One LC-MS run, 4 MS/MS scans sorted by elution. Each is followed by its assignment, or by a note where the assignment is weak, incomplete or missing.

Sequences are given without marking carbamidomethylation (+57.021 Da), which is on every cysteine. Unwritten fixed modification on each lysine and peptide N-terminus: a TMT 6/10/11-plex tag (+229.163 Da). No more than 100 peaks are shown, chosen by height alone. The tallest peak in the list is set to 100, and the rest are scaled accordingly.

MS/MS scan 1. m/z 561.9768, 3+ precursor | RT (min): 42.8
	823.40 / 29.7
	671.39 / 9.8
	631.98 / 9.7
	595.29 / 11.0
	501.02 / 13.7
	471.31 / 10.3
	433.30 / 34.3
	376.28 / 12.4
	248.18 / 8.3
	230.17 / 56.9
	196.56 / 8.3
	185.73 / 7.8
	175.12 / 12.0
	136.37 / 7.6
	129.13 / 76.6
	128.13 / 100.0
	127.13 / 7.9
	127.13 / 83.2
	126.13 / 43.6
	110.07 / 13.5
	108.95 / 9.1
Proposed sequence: YDSVEIDSLGK, 85%
Molecular formula: C69[13C]8H124N14[15N]2O25
Bonds covered: 4 of 10
Measured neutral mass: 1682.909 Da
Annotated peaks:
126.13: reporter ion
127.13: reporter ion
127.13: reporter ion
128.13: reporter ion
129.13: reporter ion
230.17: whole tag
376.28: y1
433.30: y2
595.29: b3
823.40: b5

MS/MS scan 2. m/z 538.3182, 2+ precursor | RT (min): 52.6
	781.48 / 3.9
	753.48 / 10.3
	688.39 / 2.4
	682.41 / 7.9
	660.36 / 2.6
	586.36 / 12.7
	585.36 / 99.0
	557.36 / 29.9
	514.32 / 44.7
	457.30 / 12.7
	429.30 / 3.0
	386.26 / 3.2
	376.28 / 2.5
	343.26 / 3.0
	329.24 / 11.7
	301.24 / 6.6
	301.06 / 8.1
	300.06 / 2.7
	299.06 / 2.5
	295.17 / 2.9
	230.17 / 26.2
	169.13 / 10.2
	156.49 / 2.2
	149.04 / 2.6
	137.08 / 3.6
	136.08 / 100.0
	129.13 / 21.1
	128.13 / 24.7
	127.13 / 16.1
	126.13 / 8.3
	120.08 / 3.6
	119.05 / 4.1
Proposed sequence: not identified
Measured neutral mass: 1074.622 Da

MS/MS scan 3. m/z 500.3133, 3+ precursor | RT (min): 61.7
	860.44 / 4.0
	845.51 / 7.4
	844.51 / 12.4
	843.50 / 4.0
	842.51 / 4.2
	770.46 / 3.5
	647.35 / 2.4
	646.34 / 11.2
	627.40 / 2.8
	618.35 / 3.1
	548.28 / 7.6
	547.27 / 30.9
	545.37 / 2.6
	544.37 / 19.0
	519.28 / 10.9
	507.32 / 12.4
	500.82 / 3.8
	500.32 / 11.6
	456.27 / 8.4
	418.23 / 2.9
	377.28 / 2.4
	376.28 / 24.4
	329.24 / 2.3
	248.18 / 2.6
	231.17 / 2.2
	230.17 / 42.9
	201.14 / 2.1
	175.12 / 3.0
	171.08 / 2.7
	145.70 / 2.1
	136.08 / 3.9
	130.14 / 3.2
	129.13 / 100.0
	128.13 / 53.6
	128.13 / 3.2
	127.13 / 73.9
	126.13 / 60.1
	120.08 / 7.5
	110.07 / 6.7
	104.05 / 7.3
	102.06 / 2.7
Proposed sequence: no reliable match
Measured neutral mass: 1497.918 Da

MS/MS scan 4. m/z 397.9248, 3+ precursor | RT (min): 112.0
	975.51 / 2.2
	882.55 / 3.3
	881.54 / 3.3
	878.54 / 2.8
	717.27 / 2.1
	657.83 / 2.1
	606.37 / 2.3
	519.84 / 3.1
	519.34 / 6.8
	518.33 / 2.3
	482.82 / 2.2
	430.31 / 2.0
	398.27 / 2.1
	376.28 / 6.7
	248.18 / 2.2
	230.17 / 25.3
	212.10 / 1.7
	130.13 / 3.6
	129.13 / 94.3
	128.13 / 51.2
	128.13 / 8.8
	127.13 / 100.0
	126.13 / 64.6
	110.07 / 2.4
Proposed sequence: unassigned
Measured neutral mass: 1190.753 Da

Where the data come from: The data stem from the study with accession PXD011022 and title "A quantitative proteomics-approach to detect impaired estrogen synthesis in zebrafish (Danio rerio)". The sample material stems from Danio rerio. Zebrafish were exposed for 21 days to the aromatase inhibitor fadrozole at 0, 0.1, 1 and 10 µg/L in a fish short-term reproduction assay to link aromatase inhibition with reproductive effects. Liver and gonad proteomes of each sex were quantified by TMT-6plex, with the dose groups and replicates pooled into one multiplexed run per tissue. Recorded for this sample: material: testis; time: 21 days exposure. The digestion used trypsin. Note that the instrument was Q Exactive.